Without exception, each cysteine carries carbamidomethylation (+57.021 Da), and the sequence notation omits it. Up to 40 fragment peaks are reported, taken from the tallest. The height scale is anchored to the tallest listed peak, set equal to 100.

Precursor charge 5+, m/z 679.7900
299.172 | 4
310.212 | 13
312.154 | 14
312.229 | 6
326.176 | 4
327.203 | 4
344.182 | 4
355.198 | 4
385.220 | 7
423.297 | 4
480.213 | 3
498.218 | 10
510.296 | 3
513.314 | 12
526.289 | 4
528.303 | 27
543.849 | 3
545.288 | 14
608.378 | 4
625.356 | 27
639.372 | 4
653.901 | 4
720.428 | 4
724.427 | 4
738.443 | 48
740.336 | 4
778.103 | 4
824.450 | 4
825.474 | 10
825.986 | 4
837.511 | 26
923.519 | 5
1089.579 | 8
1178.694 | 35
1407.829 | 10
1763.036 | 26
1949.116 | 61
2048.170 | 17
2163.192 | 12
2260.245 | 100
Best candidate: IVVTDPIVLNAPDVGEIEITKPINLIDKTHK
Estimated confidence: firm
Modifications: none
Chemical formula: C154H260N38O47
Calculated monoisotopic mass: 3393.9123 Da
Mass error: +0.4 ppm
Cleavages seen: 16 of 30
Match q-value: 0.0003
Source protein: Uncharacterized protein (NVIE_001500, A0A060HFG1)
Location: 162-192
Protein's organism: Nitrososphaera viennensis
Measured neutral mass: 3393.914 Da
Order not shown by the fragments: I1-V3, T4-D5, L9-A11, G15-E16, E18-I19, P22-D27, T29-K31
Marked peaks: int LNA 299.172, int PIV 310.212, int PDV 312.154, b3 312.229, int VLN 327.203, int EIT 344.182, y3 385.220, int PIVL 423.297, int PDVGE 498.218, b5-18 510.296, y4 513.314, b5 528.303, int PIVLNA 608.378, b6 625.356, y11(2+) 653.901, b7-18 720.428, b7 738.443, y14(2+) 825.474, b8 837.511, y10 1178.694, y12 1407.829, y15 1763.036, y17 1949.116, y18 2048.170, y19 2163.192, y20 2260.245

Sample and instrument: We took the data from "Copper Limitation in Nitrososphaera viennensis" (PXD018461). Organism of origin: Nitrososphaera viennensis EN76. Proteins were cut into peptides with trypsin. MS instrument: Q Exactive Plus. Charge deconvolution was applied to those fragments whose charge was readable.